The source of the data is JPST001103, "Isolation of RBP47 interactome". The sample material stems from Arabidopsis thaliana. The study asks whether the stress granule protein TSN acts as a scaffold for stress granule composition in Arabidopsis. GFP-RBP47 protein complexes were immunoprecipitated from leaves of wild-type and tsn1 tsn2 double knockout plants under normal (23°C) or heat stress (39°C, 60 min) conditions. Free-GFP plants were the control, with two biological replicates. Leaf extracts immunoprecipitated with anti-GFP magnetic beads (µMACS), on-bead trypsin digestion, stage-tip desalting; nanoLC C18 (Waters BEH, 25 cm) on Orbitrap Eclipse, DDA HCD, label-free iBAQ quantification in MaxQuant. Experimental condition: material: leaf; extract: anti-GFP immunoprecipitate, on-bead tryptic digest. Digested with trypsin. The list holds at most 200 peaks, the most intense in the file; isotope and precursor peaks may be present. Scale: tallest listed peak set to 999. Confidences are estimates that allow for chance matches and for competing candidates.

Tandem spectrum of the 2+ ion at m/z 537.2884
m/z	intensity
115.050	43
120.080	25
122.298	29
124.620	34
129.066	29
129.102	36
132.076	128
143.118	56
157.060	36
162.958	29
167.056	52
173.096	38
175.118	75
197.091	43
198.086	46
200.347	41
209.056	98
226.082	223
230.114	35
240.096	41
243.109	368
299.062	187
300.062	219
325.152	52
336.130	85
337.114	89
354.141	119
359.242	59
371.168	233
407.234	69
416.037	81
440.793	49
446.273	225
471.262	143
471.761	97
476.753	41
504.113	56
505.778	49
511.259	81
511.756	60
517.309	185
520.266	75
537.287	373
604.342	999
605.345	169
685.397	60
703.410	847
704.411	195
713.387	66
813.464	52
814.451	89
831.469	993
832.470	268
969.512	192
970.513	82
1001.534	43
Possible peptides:
#1 NQQVSASALR 0.99
Formula: C43H76N16O16
Precursor mass error: -0.3 ppm
Intensity explained: 71%
Cleavages seen: 7 of 9
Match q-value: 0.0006
Order taken from the database: N1-Q2, A8-L9
Peak identities:
175.118 y1
226.082 b2-NH3
230.114 ASA internal
243.109 b2
354.141 b3-NH3
359.242 y3
371.168 b3
407.234 y8-H2O++
446.273 y4
471.262 y9-H2O++
471.761 y9-H2O++ 13C
517.309 y5
537.287 precursor++
604.342 y6
605.345 y6 13C
685.397 y7-H2O
703.410 y7
704.411 y7 13C
813.464 y8-H2O
831.469 y8
832.470 y8 13C